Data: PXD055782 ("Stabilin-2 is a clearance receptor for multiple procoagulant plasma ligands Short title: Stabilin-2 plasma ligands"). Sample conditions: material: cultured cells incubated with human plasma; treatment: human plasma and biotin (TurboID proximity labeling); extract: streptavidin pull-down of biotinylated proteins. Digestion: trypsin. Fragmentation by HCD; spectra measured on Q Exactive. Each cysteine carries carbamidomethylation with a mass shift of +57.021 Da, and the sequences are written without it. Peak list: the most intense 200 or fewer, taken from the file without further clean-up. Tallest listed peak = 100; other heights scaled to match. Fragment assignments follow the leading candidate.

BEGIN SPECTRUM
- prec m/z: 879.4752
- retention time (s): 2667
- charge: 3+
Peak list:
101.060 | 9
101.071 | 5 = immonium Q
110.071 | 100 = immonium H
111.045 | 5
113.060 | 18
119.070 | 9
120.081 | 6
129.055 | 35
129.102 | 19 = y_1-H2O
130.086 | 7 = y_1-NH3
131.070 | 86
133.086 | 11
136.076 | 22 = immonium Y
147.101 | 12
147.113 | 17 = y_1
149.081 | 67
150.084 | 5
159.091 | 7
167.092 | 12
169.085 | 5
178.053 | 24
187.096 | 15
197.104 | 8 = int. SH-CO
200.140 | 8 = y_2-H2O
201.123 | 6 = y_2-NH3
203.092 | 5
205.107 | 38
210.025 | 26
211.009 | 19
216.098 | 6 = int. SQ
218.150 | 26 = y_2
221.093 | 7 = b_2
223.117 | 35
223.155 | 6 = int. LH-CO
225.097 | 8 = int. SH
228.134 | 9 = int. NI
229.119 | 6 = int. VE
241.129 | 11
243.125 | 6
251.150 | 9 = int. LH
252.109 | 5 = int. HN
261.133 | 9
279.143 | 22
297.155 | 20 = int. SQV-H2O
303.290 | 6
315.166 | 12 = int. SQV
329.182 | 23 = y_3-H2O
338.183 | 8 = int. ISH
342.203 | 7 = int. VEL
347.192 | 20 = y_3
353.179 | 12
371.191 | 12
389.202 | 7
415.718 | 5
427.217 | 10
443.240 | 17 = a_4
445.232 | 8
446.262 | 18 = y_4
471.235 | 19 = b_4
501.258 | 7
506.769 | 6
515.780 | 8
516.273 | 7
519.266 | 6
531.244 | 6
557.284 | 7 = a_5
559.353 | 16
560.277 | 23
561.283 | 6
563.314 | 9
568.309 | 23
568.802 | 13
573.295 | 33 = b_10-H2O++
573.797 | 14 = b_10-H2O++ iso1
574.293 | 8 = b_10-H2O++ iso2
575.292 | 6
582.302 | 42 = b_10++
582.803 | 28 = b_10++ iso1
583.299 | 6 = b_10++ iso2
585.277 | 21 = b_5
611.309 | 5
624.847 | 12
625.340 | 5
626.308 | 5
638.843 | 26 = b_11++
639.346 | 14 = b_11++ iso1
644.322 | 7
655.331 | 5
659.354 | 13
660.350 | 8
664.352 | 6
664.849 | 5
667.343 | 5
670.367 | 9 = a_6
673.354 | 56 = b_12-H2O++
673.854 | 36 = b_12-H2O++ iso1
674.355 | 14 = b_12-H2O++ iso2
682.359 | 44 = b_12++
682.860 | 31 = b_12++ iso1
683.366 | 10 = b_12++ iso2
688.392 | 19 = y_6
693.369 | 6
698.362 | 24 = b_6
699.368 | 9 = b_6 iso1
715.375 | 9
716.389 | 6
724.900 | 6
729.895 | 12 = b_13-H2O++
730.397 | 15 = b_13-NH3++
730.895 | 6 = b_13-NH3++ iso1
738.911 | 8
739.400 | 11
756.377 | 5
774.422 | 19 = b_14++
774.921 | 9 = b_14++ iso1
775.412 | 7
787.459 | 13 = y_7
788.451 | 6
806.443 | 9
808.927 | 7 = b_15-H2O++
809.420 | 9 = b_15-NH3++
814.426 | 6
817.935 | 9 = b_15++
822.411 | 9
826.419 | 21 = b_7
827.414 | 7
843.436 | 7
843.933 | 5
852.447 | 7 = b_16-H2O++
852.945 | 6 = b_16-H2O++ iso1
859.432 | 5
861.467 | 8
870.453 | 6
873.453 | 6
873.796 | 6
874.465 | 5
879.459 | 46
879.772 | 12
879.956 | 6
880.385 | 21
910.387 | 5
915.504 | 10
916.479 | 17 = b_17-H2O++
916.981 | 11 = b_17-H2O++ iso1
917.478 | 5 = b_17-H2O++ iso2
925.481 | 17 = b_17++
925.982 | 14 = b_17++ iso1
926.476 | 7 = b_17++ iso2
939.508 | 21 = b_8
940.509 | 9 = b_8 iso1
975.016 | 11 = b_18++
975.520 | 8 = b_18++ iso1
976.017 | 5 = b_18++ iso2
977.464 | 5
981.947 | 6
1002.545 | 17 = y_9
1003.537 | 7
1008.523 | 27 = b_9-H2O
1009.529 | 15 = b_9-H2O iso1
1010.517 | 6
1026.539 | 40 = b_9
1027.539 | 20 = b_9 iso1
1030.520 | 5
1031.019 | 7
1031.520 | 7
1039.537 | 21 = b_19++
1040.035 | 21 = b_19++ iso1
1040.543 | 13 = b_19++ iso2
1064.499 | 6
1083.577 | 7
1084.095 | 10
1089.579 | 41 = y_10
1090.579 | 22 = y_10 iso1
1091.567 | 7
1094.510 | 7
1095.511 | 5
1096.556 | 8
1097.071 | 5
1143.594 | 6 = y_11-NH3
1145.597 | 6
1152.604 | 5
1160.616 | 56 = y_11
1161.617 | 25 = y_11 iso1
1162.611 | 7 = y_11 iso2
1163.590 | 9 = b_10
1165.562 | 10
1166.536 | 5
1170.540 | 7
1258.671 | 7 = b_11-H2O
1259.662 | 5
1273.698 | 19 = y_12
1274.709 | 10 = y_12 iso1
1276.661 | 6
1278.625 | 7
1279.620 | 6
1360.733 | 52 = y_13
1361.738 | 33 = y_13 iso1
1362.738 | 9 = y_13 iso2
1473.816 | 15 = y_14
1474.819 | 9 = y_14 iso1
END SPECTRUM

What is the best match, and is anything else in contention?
{"YGLHNIQISHLSIASSQVELVEAK": "99%"}

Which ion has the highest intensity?
What appears at m/z 110.071 is immonium H, namely the immonium ion of histidine.